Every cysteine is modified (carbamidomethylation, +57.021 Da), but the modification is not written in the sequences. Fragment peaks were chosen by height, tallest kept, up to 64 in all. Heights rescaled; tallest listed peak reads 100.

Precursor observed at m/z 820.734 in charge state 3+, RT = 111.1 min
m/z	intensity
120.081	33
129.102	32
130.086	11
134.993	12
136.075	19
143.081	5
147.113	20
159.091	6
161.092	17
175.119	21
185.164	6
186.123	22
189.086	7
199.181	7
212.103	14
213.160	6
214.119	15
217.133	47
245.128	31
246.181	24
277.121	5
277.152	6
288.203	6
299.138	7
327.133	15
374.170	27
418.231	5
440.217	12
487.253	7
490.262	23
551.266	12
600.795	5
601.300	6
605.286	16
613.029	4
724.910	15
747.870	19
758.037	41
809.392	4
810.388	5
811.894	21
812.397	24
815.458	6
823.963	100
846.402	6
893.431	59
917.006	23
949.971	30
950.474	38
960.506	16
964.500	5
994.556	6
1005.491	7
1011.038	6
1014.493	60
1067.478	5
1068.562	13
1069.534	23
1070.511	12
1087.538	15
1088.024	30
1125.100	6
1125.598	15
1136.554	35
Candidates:
- TSPFELYQFFVRQPDDSVER (firm, 99%)
Mods: none; Calculated mass: 2459.1757 Da; Bond coverage: 12 of 19; From protein: Tyrosine--tRNA ligase, mitochondrial (YARS2, Q9Y2Z4); Species: Homo sapiens; Neutral mass: 2459.180 Da; Stretches of unproven order: T1-S2, R12-D15, S17-E19
Annotation: F immonium (120.081), Y immonium (136.075), a2 (161.092), y1 (175.119), b2 (189.086), internal PFE (374.170), internal PFEL (487.253), y4 (490.262), y9++ (551.266), y10++ (600.795), y10++ isotope (601.300), y5 (605.286), y12++ (747.870), y18+++ (758.037), y13++ (811.894), y13++ isotope (812.397), y14++ (893.431), y15++ (949.971), y15++ isotope (950.474), y16-H2O++ (1005.491), y16++ (1014.493), b18-NH3++ (1070.511), y17++ (1088.024), y18++ (1136.554)

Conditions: The analysed material came from Homo sapiens. Recorded for this sample: strain: HEK293; material: cells; method: affinity purification LC-MS/MS, Q Exactive. Digest: trypsin. Method used for fragmentation: HCD.